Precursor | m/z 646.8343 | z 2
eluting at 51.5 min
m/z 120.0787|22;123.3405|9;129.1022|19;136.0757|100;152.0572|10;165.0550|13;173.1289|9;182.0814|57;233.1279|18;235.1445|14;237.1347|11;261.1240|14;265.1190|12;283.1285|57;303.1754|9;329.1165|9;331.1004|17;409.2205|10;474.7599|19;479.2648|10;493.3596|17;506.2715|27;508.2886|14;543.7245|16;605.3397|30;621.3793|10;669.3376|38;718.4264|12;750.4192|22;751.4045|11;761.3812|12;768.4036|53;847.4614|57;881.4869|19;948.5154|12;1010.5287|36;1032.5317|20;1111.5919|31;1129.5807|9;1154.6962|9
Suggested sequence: YPTAVHVLETY (0.99)
Chemical formula: C61H89N13O18
Error: +7.1 ppm
Matched intensity: 62%
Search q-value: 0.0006
Source protein: F-box/LRR-repeat protein 4 (FBXL4, Q9UKA2)
Protein's organism: Homo sapiens
Measured neutral mass: 1291.654 Da
Peak annotations: 136.08: Imm-Y; 283.13: y(2); 182.08: y(1); 768.40: b(7); 669.34: b(6); 1010.53: b(9); 1111.59: b(10); 605.34: internal PTAVHV; 506.27: internal PTAVH; 1032.53: y(9); 881.49: b(8); 233.13: a(2); 261.12: b(2); 265.12: y(2)-H2O; 761.38: y(6); 237.13: internal VH; 409.22: internal TAVH; 1129.58: y(10)

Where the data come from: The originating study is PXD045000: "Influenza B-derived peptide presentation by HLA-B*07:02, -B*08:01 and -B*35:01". Organism: Homo sapiens. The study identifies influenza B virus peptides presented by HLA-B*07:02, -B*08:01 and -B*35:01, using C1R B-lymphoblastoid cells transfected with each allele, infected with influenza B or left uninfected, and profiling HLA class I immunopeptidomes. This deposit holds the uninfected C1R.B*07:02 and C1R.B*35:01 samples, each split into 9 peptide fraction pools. The sample: strain: C1R.B*35:01; material: B-lymphoblastoid cells; genotype: transfected with HLA-B*35:01; treatment: uninfected; extract: HLA class I peptides immunopurified with W6/32 antibody; fraction: pool 3. The peptides under study were measured in the absence of a protease digestion step. Acquisition instrument: Q Exactive.